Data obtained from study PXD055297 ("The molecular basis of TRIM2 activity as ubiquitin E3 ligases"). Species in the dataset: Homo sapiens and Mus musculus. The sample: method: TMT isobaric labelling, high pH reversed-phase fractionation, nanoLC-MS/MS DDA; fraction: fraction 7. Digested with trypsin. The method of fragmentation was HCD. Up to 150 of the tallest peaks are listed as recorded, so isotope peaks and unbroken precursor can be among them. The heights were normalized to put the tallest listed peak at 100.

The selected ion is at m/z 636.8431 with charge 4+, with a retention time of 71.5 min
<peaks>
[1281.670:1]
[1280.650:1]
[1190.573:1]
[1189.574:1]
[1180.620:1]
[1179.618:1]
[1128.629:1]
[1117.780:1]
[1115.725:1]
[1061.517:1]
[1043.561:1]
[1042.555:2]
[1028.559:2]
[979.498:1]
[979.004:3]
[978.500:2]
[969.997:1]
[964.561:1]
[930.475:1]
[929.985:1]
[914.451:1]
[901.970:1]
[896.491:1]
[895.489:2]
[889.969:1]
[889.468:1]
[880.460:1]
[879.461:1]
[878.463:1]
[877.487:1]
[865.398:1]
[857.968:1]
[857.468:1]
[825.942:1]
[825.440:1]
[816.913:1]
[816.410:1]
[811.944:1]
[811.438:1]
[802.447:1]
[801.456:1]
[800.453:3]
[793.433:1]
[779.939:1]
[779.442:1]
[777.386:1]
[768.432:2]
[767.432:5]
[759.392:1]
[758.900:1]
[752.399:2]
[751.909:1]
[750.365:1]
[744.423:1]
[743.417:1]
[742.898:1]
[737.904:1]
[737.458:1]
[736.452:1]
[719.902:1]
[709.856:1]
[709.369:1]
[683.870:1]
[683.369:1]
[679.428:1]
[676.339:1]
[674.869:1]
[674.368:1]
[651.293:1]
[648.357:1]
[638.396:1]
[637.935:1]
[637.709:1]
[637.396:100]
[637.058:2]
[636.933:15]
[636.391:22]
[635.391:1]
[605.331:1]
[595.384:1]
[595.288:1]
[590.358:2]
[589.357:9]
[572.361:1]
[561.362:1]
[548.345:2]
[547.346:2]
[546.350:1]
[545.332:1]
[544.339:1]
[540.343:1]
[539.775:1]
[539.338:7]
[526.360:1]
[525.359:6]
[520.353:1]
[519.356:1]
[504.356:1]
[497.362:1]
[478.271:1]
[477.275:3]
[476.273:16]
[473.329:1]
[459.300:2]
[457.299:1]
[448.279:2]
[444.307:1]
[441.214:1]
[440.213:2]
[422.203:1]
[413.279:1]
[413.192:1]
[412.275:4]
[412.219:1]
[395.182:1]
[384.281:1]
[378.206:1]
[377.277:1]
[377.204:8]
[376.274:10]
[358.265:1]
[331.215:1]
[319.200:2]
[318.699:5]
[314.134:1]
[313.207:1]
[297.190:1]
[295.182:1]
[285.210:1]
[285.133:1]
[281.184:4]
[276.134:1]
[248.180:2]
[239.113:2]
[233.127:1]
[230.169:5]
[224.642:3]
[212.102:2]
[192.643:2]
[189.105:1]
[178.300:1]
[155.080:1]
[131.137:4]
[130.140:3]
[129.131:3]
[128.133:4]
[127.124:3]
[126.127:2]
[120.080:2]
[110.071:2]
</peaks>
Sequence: (+229.16)-M(+15.99)VIPGGIDVHTHFQMPYK(+229.16)
Match probability: 99%
Not ruled out: -
Modifications: a TMT 6/10/11-plex tag on the N-terminus, oxidation on M1 and a TMT 6/10/11-plex tag on K18; Chemical formula: C111[13C]8H184N26[15N]2O29S2; Calculated mass: 2543.3435 Da; Error: -0.1 ppm; Cleavages seen: 16 of 17; Stretches of unproven order: none
Peak annotations:
376.27: y1
539.34: y2
318.70: y3^2
767.43: y4
895.49: y5
1042.56: y6
1179.62: y7
1280.65: y8
709.37: y9^2
758.90: y10^2
816.41: y11^2
929.99: y14^2
978.50: y15^2
377.20: b1
476.27: b2
589.36: b3
800.45: b6
1028.56: b8
683.37: b11^2
751.91: b12^2
825.44: b13^2
889.47: b14^2
358.27: y1-18
878.46: y5-17
970.00: y15-17^2
412.28: b2-64
525.36: b3-64
679.43: b5-64
736.45: b6-64
964.56: b8-64
674.37: b11-18^2
742.90: b12-18^2
880.46: b14-18^2
448.28: a2
561.36: a3
155.08: PG internal
212.10: PGG internal
239.11: HT internal
276.13: FQ internal
285.13: HF internal
413.19: HFQ internal
440.21: PGGID internal
110.07: Imm-H
120.08: Imm-F
230.17: tag ion
126.13: reporter ion
127.12: reporter ion
128.13: reporter ion
129.13: reporter ion
130.14: reporter ion
131.14: reporter ion
319.20: y3^2+i
377.28: y1+i
378.21: b1+i
413.28: b2-64+i
441.21: PGGID internal+i
477.28: b2+i
526.36: b3-64+i
540.34: y2+i
590.36: b3+i
674.87: b11-18^2+i
683.87: b11^2+i
737.46: b6-64+i
768.43: y4+i
801.46: b6+i
816.91: y11^2+i
825.94: b13^2+i
879.46: y5-17+i
889.97: b14^2+i
896.49: y5+i
979.00: y15^2+i
979.50: y15^2+2i
1043.56: y6+i
1180.62: y7+i